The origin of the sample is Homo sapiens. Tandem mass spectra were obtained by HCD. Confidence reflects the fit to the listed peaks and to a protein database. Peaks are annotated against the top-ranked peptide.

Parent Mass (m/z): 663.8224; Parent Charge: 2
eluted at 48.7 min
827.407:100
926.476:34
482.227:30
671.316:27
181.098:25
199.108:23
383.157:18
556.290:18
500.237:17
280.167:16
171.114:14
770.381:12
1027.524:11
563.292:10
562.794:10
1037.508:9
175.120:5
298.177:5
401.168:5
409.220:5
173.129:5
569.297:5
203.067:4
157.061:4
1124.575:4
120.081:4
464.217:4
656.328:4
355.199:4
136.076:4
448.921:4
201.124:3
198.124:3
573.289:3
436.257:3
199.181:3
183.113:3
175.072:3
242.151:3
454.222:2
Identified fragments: 175.12 -> y1 +R | 409.22 -> y3 +FS | 556.29 -> y4 +F | 671.32 -> y5 +D | 770.38 -> y6 +V | 827.41 -> y7 +G | 926.48 -> y8 +V | 1027.52 -> y9 +T | 1124.58 -> y10 +P | 562.79 -> y10 2+ | 203.07 -> b2 +SD | 401.17 -> b4 +PT | 500.24 -> b5 +V | 656.33 -> b7 +GV | 383.16 -> b4-H2O | 482.23 -> b5-H2O | 175.07 -> a2 | 171.11 -> int PT-CO | 173.13 -> int TV-CO | 181.10 -> int PT-H2O | 183.11 -> int TV-H2O | 199.11 -> int PT | 201.12 -> int TV | 280.17 -> int PTV-H2O | 298.18 -> int PTV | 355.20 -> int PTVG | 569.30 -> int PTVGVD | 120.08 -> F immonium | 563.29 -> y10 2+ iso1
Ranking:
- SDPTVGVDFFSR (confidence 0.99)
Elemental formula: C59H87N15O20; Error: +3.8 ppm; Explained intensity: 91%; Backbone bonds with an ion: 9 of 11; Precursor neutral mass: 1325.630 Da